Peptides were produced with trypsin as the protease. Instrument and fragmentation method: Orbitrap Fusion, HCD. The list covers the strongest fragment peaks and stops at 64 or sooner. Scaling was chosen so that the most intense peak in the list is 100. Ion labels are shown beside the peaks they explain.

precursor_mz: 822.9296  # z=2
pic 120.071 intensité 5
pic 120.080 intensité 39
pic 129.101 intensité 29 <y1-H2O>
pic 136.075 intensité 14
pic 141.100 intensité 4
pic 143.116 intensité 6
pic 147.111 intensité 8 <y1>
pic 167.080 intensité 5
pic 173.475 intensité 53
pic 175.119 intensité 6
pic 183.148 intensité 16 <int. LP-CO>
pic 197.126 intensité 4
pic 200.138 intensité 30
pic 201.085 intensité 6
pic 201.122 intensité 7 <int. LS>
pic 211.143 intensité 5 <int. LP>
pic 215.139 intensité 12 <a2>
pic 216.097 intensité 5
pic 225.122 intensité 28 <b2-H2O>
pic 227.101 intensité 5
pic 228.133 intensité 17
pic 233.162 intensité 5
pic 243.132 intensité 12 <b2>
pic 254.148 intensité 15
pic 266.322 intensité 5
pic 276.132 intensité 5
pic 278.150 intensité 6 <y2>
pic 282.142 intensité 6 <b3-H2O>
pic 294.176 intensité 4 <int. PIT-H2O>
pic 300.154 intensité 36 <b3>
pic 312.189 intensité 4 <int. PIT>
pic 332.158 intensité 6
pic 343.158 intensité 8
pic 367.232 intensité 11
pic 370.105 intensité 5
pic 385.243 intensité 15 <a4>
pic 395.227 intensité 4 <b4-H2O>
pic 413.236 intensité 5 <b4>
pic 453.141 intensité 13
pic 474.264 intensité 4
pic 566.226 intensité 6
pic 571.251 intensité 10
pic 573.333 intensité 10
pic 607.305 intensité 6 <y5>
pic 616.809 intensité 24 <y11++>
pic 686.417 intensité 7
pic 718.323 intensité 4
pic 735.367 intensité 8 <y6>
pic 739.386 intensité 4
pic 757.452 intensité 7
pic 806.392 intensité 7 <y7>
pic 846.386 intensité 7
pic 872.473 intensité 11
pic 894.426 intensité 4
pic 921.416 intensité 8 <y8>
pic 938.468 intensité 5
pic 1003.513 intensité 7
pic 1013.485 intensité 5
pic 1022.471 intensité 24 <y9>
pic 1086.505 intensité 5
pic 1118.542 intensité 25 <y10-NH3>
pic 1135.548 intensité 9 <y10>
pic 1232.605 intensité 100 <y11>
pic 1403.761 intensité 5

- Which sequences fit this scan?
  ELGLPITDAQLSEMK, 99%

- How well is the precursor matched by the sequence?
  That is an error of +0.4 ppm, since the calculated m/z is 822.9293.